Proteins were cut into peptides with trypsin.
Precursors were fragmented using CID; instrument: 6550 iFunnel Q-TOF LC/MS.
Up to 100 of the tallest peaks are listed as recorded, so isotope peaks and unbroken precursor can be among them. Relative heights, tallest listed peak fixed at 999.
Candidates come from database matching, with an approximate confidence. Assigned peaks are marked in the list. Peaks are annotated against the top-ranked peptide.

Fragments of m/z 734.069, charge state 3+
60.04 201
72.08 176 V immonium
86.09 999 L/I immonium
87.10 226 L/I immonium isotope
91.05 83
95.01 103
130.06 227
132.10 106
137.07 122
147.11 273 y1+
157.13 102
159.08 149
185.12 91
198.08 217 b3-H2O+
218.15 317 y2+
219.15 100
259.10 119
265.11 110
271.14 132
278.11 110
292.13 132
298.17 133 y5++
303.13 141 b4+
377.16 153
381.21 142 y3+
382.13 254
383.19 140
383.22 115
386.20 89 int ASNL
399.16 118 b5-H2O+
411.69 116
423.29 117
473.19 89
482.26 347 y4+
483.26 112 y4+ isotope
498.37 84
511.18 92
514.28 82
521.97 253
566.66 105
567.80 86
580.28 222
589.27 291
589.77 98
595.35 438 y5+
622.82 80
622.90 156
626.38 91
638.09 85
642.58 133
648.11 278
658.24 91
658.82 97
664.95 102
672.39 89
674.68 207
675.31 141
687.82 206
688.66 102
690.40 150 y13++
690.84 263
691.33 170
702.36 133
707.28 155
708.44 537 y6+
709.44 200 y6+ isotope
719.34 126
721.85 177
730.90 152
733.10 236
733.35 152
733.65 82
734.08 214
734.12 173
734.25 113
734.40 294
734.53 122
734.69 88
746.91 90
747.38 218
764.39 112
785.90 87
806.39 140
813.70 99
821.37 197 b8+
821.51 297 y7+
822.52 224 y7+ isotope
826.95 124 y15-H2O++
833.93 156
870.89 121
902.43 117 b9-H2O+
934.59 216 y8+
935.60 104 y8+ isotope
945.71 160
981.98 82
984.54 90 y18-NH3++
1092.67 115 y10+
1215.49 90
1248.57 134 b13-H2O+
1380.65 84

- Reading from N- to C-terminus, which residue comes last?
  K = lysine.

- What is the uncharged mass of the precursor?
  2199.185 Da, where the mass equals 3 times (m/z − 1.00728).

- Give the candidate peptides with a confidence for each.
  GSASNLQYVTSSALLLLTYAK 99%

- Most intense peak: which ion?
  m/z 86.09 is assigned as L/I immonium, that is, the immonium ion of leucine or isoleucine.

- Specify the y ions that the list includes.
  y1, y2, y3, y4, y5, y6, y7, y8, y10 and y13.